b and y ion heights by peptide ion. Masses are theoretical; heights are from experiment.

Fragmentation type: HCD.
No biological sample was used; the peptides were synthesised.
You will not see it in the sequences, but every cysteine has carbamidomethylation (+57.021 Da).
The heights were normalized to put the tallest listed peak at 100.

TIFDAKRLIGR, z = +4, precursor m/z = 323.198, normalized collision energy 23
215.139 6 b2
232.140 2 y2
271.852 50 y7 3+
307.708 4 y5 2+
310.194 3 y8 3+
353.550 2 b9 3+
359.217 100 y9 3+
371.756 10 y6 2+
396.912 25 y10 3+
407.275 31 y7 2+
464.788 60 y8 2+
538.322 36 y9 2+

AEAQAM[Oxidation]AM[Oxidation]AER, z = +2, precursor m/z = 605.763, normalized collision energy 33
175.119 14 y1
201.087 100 b2
272.124 26 b3
304.162 8 y2
370.657 4 y6 2+
375.199 19 y3
400.183 10 b4
406.175 8 y7 2+
470.205 8 y8 2+
471.220 7 b5
505.723 15 y9 2+
522.234 13 y4
593.271 32 y5
618.255 2 b6
740.307 25 y6
811.344 52 y7
939.402 11 y8
1010.439 13 y9

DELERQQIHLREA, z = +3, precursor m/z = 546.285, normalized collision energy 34
245.077 43 b2
313.174 24 y5 2+
358.161 4 b3
369.716 3 y6 2+
375.199 8 y3
386.185 3 b6 2+
450.215 4 b7 2+
488.283 37 y4
575.286 4 b9 2+
575.826 16 y9 2+
625.342 66 y5
631.828 14 b10 2+
640.347 57 y10 2+
643.305 5 b5
696.889 100 y11 2+
709.879 5 b11 2+
738.426 13 y6
761.410 6 y12 2+
771.363 9 b6
866.484 5 y7
899.422 21 b7
1012.506 10 b8

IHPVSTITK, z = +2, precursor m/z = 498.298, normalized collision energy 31
147.113 3 y1
248.160 6 y2
251.150 76 b2
361.245 3 y3
373.226 5 y7 2+
441.756 15 y8 2+
462.292 4 y4
549.324 8 y5
648.393 3 y6
745.445 100 y7

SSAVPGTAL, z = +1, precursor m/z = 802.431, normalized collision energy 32
203.139 2 y2
246.108 15 b3
304.187 4 y3
345.177 7 b4
361.208 2 y4
458.261 100 y5
557.329 3 y6
671.336 1 b8

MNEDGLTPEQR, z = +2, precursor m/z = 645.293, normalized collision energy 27
175.119 5 y1
246.091 37 b2
303.178 10 y2
315.664 2 y5 2+
375.133 16 b3
432.220 2 y3
490.160 9 b4
529.273 100 y4
547.182 3 b5
579.773 3 y10 2+
630.321 73 y5
660.266 5 b6
743.405 11 y6
761.313 6 b7
800.426 44 y7
915.453 44 y8
1044.496 39 y9
1158.539 11 y10

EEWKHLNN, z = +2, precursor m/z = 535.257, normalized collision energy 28
133.061 65 y1
247.104 85 y2
259.092 39 b2
406.214 59 y6 2+
469.230 84 b7 2+
470.735 31 y7 2+
497.247 52 y4
625.342 68 y5
811.421 100 y6
823.410 42 b6

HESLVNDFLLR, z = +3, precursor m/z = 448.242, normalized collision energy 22
175.119 10 y1
201.147 2 y3 2+
267.109 6 b2
274.681 8 y4 2+
283.650 11 b5 2+
288.203 45 y2
332.195 3 y5 2+
340.672 4 b6 2+
354.141 5 b3
389.216 12 y6 2+
398.185 13 b7 2+
401.287 89 y3
438.751 3 y7 2+
467.225 100 b4
471.719 3 b8 2+
548.355 44 y4
566.293 70 b5
663.382 43 y5
680.336 10 b6
777.425 47 y6
795.363 35 b7
942.432 5 b8

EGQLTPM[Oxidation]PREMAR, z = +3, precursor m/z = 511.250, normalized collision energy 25
315.130 5 b3
380.200 2 y6 2+
453.718 1 y7 2+
502.244 100 y8 2+
552.768 53 y9 2+
609.310 37 y10 2+
673.339 3 y11 2+
701.850 3 y12 2+

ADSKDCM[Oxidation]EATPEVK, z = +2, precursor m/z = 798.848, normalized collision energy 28
147.113 13 y1
187.071 2 b2
246.181 30 y2
472.277 64 y4
517.225 12 b5
573.324 12 y5
644.361 8 y6
662.300 10 y11 2+
676.261 5 b12 2+
677.256 3 b6
705.816 100 y12 2+
763.329 6 y13 2+
773.404 6 y7
920.439 5 y8
953.334 5 b8
1024.371 7 b9
1080.470 12 y9
1125.419 28 b10
1195.497 24 y10
1351.514 17 b12
1450.583 7 b13

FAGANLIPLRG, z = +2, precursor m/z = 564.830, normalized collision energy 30
219.113 23 b2
276.134 25 b3
347.171 6 b4
442.277 100 y4
461.214 5 b5
555.361 49 y5
574.298 6 b6
668.445 23 y6
687.382 3 b7
782.488 37 y7
853.525 10 y8
910.547 50 y9
981.584 8 y10

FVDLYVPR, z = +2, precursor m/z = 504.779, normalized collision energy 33
175.119 5 y1
247.144 12 b2
272.172 9 y2
362.171 17 b3
371.240 9 y3
534.303 28 y4
647.388 25 y5
762.414 100 y6
861.483 9 y7

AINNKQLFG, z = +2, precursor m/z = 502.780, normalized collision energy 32
185.128 58 b2
223.108 94 y2
299.171 8 b3
353.698 19 y6 2+
413.214 12 b4
464.250 4 y4
465.264 5 b8 2+
541.309 25 b5
592.345 18 y5
669.368 100 b6
706.388 14 y6
782.452 65 b7
820.431 40 y7